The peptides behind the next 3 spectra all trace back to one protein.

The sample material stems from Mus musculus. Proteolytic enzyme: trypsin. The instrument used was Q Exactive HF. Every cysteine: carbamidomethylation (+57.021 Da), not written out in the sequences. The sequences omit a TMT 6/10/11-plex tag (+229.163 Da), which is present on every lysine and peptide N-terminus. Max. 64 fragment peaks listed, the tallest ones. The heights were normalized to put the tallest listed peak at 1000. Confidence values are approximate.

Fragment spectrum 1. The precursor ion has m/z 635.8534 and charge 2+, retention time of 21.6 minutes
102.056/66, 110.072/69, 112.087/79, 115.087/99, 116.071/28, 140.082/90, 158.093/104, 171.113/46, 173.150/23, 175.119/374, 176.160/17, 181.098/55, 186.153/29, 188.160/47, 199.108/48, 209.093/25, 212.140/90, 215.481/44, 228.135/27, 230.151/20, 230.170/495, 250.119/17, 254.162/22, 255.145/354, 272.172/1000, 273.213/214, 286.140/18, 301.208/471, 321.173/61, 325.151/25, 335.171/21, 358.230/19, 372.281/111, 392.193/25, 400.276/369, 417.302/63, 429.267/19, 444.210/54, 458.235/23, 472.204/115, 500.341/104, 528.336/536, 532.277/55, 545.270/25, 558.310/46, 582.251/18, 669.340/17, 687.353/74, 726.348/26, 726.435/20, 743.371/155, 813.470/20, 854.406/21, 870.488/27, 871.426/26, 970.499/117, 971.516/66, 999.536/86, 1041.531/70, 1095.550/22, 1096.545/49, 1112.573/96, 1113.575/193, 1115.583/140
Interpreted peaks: y1 at 175.12 | y2 at 272.17 | y4 at 458.24 | y5 at 545.27 | y7 at 743.37 | y8 at 871.43 | y9 at 970.50 | b1 at 301.21 | b2 at 400.28 | b3 at 528.34 | b5 at 726.44 | b6 at 813.47 | b7 at 870.49 | b8 at 999.54 | y1-NH3 at 158.09 | y2-H2O at 254.16 | y2-NH3 at 255.15 | y7-NH3 at 726.35 | y8-NH3 at 854.41 | a1 at 273.21 | a2 at 372.28 | a3 at 500.34 | int. PT-CO at 171.11 | int. PT-H2O at 181.10 | int. PT at 199.11 | int. VQ at 228.14 | int. PTS at 286.14 | int. PTSGE at 472.20 | Imm-E at 102.06 | Imm-R-NH3 at 112.09 | cleaved tag at 230.17
Assignment: AVQPTSGEPR (prob. 99%)

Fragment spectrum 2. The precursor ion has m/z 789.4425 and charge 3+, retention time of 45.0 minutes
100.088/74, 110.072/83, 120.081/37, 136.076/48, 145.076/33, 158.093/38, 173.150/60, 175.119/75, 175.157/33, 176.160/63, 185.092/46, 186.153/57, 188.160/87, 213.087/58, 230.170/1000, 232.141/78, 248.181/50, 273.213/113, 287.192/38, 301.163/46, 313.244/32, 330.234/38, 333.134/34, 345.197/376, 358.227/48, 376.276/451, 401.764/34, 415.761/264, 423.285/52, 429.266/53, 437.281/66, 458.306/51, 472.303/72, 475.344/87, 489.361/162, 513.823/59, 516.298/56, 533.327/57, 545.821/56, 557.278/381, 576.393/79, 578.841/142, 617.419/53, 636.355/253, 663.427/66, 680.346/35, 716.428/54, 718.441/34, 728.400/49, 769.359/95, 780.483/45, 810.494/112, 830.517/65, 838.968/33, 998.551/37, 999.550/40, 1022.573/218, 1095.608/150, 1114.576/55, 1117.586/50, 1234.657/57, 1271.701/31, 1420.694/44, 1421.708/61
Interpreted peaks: y1 at 376.28 | y2 at 489.36 | y3 at 617.42 | y4 at 780.48 | y6 at 998.55 | y7 at 1095.61 | b1 at 287.19 | b2 at 358.23 | b3 at 429.27 | b4 at 516.30 | b5(2+) at 437.28 | b8(2+) at 578.84 | b9 at 1271.70 | b9(2+) at 636.36 | b11(2+) at 728.40 | a2 at 330.23 | Imm-Y at 136.08 | cleaved tag at 230.17 | y6+i at 999.55
Assignment: GAASKPADDPSMYQLK (prob. 99%)

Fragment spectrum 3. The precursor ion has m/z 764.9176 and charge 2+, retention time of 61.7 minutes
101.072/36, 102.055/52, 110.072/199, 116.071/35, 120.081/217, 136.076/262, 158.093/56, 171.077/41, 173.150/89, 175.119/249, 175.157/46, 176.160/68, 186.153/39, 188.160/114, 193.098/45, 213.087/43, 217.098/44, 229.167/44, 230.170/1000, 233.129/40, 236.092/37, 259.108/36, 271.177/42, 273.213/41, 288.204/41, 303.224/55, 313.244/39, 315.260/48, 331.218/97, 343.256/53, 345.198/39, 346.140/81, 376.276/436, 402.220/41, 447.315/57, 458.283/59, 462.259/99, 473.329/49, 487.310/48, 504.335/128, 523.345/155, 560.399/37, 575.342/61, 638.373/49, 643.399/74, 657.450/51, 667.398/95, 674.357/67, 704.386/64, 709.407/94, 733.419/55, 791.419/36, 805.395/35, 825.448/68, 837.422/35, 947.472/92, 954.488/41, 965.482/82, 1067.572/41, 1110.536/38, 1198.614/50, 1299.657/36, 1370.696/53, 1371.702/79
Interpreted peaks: y1 at 175.12 | y2 at 288.20 | y7 at 825.45 | y8 at 954.49 | y9 at 1067.57 | y10 at 1198.61 | b1 at 331.22 | b2 at 462.26 | b3 at 575.34 | b4 at 704.39 | b5 at 791.42 | b7 at 965.48 | y1-NH3 at 158.09 | y2-NH3 at 271.18 | b7-H2O at 947.47 | b8-H2O at 1110.54 | a1 at 303.22 | Imm-E at 102.06 | Imm-Y at 136.08 | cleaved tag at 230.17
Assignment: TMLESSSYLIR (prob. 99%)

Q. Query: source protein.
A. Talin-2 (Tln2, Q71LX4).